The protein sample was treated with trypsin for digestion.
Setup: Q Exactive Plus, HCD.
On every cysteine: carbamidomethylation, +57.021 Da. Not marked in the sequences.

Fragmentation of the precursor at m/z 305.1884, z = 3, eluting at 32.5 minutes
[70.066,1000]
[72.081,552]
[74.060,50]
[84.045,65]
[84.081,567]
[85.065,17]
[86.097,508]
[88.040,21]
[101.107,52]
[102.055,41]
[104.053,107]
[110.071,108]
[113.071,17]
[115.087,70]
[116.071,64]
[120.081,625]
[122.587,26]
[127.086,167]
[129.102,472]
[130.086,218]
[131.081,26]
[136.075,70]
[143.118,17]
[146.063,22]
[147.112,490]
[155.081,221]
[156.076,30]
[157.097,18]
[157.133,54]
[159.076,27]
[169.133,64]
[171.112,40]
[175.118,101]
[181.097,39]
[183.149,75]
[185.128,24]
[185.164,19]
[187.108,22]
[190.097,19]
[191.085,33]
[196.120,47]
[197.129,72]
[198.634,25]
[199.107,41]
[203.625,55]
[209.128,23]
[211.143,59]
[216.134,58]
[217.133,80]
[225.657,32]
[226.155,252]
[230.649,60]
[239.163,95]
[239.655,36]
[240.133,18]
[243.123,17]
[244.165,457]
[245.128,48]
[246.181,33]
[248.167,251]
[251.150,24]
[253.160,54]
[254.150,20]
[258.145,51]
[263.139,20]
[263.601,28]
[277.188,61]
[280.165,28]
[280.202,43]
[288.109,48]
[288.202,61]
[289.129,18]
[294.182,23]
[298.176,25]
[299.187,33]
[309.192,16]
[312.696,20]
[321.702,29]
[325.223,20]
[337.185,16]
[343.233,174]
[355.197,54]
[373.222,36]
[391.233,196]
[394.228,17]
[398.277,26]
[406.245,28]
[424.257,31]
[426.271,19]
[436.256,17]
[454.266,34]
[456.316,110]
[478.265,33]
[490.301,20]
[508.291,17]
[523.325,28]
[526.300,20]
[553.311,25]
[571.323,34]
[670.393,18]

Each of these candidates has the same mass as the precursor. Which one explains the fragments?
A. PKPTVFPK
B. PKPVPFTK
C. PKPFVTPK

A fits best. How many b and y ions match? 11 for A, 3 for B and 6 for C.

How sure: 90%
Fragment matches:
imm P: 70.07
imm V: 72.08
y1^2: 74.06
imm K-17: 84.08
imm K: 101.11
imm F: 120.08
y2^2: 122.59
y1-18: 129.10
y1-17: 130.09
y1: 147.11
int PT-28: 171.11
int PT-18: 181.10
y3^2: 196.12
int PT: 199.11
b4-18^2: 203.63
b2-17: 209.13
int FP-28: 217.13
b2: 226.16
y2: 244.17
int FP: 245.13
b5-18^2: 253.16
int PTV-18: 280.17
int PTV: 298.18
precursor-18^3: 299.19
y3-18: 373.22
y3: 391.23
b4-18: 406.25
b4: 424.26
int KPTV: 426.27
y4: 490.30
b5: 523.33
b6: 670.39